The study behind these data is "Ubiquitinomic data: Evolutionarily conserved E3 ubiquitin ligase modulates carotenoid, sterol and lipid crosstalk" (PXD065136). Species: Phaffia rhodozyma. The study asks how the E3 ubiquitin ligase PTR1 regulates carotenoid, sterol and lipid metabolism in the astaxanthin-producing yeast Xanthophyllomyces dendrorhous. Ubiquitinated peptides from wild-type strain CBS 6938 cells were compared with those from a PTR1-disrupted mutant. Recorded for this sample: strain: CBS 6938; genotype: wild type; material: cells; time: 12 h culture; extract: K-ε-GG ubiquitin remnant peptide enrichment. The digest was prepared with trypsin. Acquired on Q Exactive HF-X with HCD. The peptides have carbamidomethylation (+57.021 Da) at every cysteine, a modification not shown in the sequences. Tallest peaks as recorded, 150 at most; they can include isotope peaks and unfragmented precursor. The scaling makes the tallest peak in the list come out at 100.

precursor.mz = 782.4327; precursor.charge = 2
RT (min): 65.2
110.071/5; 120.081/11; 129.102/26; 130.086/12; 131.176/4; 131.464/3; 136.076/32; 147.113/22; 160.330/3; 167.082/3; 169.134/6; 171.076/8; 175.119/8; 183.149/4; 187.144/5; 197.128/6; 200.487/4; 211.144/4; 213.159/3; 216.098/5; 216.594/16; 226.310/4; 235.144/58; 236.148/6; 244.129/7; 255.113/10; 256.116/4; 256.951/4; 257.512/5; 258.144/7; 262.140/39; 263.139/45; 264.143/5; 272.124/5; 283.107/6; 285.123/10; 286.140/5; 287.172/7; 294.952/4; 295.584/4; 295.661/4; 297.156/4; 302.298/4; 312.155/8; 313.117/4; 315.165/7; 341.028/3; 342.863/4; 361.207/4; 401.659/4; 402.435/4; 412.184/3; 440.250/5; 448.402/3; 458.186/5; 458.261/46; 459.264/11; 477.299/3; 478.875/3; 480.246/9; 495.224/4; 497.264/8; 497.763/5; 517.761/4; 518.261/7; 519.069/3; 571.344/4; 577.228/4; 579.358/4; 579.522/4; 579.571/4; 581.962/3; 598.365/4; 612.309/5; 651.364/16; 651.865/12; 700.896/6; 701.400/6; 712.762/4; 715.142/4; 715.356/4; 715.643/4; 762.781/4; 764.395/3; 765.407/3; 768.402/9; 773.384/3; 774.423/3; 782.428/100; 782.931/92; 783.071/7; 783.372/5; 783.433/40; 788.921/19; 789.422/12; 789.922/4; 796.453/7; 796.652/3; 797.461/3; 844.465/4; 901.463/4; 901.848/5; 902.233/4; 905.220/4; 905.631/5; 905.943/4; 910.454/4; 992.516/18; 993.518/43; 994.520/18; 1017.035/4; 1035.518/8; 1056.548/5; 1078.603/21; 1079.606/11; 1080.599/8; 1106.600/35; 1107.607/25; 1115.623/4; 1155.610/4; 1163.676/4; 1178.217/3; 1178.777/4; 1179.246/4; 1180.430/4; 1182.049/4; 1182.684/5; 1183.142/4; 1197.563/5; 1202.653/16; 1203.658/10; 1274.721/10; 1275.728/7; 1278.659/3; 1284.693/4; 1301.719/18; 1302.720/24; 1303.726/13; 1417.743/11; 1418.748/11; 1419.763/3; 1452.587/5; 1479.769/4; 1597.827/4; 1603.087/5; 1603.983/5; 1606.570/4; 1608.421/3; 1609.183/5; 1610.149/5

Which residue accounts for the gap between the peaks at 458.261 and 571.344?
The residue mass of leucine or isoleucine (L/I) is 113.084, which matches the gap of 113.083.

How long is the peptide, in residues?
Its length is 13 residues.

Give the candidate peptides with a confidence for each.
YVVSYRPQLPVDK
Confidence: very high, 99%
Could also be: nothing close

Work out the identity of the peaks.
129.10 = y1-H2O, 130.09 = y1-NH3, 136.08 = imm. Y, 147.11 = y1, 169.13 = internal PV-CO, 183.15 = internal LP-CO, 197.13 = internal PV, 211.14 = internal LP, 235.14 = a2, 236.15 = a2 isotope, 244.13 = y2-H2O, 262.14 = y2, 263.14 = b2, 264.14 = b2 isotope, 312.16 = internal PVD, 361.21 = y3, 440.25 = y4-H2O, 458.26 = y4, 459.26 = y4 isotope, 497.26 = b8^2, 497.76 = b8^2 isotope, 571.34 = y5, 612.31 = b5, 651.36 = y11^2, 651.87 = y11^2 isotope, 700.90 = y12^2, 701.40 = y12^2 isotope, 768.40 = b6, 782.43 = parent^2, 782.93 = parent^2 isotope, 783.43 = parent^2 2nd isotope, 796.45 = y7, 797.46 = y7 isotope, 993.52 = b8, 994.52 = b8 isotope, 1078.60 = a9, 1079.61 = a9 isotope, 1106.60 = b9, 1107.61 = b9 isotope, 1115.62 = y9, 1202.65 = y10, 1203.66 = y10 isotope, 1274.72 = a11, 1275.73 = a11 isotope, 1301.72 = y11, 1302.72 = b11, 1303.73 = b11 isotope, 1417.74 = b12, 1418.75 = b12 isotope, 1419.76 = b12 2nd isotope

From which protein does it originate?
Atpase (A0A0F7SRY6), residues 100 to 112.

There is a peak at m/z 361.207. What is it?
m/z: 361.207 | Ion: y3 | Description: the last 3 residues (VDK), charge 1+

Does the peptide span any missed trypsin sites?
Missed sites: 0.

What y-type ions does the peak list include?
y1, y2, y3, y4, y5, y7, y9, y10, y11 and y12.